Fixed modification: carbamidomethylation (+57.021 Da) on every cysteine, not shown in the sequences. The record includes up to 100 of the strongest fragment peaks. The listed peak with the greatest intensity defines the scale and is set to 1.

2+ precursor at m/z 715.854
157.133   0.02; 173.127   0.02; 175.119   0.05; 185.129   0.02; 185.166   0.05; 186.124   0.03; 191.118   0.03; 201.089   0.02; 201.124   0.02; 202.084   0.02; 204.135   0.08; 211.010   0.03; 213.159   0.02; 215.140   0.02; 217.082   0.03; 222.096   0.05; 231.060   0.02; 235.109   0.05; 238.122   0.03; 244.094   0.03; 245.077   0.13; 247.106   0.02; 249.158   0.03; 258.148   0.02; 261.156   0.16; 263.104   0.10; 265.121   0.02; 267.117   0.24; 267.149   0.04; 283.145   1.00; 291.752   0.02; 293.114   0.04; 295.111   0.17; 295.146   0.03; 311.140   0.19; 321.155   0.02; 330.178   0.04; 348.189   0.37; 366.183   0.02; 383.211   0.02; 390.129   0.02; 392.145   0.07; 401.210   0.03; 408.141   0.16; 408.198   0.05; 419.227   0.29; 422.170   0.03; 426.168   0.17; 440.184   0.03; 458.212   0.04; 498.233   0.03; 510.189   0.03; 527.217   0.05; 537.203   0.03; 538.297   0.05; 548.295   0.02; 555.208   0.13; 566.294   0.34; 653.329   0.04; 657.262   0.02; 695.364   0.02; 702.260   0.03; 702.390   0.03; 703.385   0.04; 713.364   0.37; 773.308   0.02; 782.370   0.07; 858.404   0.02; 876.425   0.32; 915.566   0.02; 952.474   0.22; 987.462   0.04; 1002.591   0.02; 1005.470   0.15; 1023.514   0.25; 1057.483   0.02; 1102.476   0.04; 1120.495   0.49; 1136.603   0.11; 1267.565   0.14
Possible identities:
- MYIAGIEDSLYR: confident
Monoisotopic mass: 1429.6912 Da; Intensity explained: 17%; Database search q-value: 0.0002; Measured neutral mass: 1429.693 Da; Peptide ends: one end was not made by the enzyme
Fragment ions: {"175.119": "y1", "267.117": "a2", "295.111": "b2", "321.155": "y2-17", "408.198": "b3", "538.297": "y4", "653.329": "y5", "782.370": "y6", "952.474": "y8", "1023.514": "y9", "1136.603": "y10"}

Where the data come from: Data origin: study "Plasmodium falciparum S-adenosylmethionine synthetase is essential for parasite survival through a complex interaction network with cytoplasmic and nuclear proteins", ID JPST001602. Cleaved with trypsin. For these spectra the fragmentation method was HCD.